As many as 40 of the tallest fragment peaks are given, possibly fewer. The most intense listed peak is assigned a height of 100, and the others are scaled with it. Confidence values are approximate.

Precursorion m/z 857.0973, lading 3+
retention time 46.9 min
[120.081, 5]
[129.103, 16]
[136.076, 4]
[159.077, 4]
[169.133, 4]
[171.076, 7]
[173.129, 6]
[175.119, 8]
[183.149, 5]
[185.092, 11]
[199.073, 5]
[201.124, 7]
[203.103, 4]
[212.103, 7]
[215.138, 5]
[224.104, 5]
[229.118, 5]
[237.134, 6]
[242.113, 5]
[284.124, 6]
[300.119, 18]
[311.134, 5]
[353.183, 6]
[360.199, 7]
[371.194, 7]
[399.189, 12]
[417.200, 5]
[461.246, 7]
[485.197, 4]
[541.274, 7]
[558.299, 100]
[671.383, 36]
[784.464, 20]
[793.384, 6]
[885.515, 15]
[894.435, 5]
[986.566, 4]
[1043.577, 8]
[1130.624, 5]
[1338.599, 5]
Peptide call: ESTVEPIHTSAGETSGTTLLPTGAGR [0.90]
Mods: none
Monoisotopic mass: 2568.2667 Da
Backbone bonds with an ion: 12 of 25
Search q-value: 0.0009
Specificity: one end was not made by the enzyme
What each peak is: 159.077 internal SA, 173.129 internal TV-CO, 175.119 y1+, 185.092 internal TT-H2O, 199.073 b2-H2O+, 201.124 internal TV, 203.103 internal TT, 215.138 internal TL, 229.118 internal VE, 300.119 b3-H2O+, 360.199 y4+, 399.189 b4-H2O+, 417.200 b4+, 461.246 y5+, 541.274 y6-NH3+, 558.299 y6+, 671.383 y7+, 784.464 y8+, 885.515 y9+, 986.566 y10+, 1043.577 y11+, 1130.624 y12+, 1338.599 b13+

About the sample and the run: The sample: material: conidial surface peptides (trypsin shaving); medium: potato dextrose agar. Digested with trypsin. The mass spectrometer used for acquisition was Q Exactive HF.